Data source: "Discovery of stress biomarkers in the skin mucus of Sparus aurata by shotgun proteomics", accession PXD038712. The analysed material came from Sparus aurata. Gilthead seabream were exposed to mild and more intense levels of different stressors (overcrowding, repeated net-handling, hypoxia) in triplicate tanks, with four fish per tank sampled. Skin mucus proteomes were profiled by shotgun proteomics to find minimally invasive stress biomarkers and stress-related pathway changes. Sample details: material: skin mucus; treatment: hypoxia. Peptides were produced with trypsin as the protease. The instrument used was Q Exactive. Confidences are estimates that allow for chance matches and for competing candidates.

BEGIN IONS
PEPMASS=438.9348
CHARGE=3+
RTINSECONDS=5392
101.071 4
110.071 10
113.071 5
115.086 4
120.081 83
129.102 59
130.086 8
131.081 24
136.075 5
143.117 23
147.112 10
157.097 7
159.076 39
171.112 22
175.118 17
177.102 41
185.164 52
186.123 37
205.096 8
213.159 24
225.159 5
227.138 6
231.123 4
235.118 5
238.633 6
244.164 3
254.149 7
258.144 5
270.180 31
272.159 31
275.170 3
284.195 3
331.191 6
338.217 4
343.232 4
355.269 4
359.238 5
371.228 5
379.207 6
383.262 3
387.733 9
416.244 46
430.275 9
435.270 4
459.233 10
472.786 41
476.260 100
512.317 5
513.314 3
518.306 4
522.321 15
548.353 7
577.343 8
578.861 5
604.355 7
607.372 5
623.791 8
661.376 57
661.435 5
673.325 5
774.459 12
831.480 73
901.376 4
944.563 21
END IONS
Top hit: IKNTFGIRLPR [doubtful, 30%] / ASLFLPRVLGNK [doubtful, 5%] / anything else [leaning, 65%]
The evidence is split between these peptides.
Peaks accounted for (first sequence): 175.12 -> y1; 604.36 -> b5; 661.38 -> b6; 331.19 -> b6^2+; 774.46 -> b7; 387.73 -> b7^2+; 522.32 -> b9^2+; 225.16 -> b2-17; 338.22 -> b3-18; 513.31 -> b9-18^2+; 120.08 -> Imm-F